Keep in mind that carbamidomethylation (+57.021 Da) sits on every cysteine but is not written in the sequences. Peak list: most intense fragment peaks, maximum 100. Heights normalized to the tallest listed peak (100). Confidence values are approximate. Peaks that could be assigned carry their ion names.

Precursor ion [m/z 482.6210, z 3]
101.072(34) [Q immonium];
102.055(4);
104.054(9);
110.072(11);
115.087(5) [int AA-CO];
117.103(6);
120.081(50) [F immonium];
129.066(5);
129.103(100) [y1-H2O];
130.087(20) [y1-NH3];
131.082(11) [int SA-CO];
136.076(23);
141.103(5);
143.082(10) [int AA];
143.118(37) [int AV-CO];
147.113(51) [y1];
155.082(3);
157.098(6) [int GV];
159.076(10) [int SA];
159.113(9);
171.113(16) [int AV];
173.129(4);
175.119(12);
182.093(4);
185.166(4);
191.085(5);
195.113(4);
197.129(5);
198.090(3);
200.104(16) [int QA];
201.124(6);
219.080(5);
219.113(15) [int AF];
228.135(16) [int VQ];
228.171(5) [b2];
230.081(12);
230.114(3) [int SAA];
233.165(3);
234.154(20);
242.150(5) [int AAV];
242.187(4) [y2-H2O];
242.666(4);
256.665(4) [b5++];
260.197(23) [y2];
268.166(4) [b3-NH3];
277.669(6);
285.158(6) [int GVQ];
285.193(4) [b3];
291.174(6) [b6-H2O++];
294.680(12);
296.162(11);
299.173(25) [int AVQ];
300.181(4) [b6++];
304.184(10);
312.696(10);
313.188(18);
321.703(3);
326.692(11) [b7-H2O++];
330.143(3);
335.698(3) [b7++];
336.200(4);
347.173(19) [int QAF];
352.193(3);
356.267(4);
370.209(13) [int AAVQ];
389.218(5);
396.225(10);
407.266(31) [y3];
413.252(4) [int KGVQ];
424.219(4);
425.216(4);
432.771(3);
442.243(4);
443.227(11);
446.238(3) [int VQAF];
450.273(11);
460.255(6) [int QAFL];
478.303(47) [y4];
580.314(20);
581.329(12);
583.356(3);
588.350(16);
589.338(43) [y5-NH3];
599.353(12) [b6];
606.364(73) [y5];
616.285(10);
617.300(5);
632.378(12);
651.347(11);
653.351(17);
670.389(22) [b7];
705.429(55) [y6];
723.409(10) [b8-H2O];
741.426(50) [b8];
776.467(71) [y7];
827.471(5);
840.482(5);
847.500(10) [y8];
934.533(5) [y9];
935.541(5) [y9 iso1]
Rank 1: VKGVQSAAVQAFLK 98%
PTMs: none; Molecular formula: C66H112N18O18; Monoisotopic mass: 1444.8402 Da; Precursor mass error: +0.7 ppm; Matched intensity: 70%; Bonds covered: 11 of 13; Species: Homo sapiens; Measured neutral mass: 1444.841 Da; Order taken from the database: V1-K2, V4-Q5

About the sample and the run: The sample originates from Homo sapiens. Recorded for this sample: treatment: SP1 motif DNA; method: label-free; reduction/alkylation: TCEP and MMTS. Protease: trypsin. Fragmentation: HCD.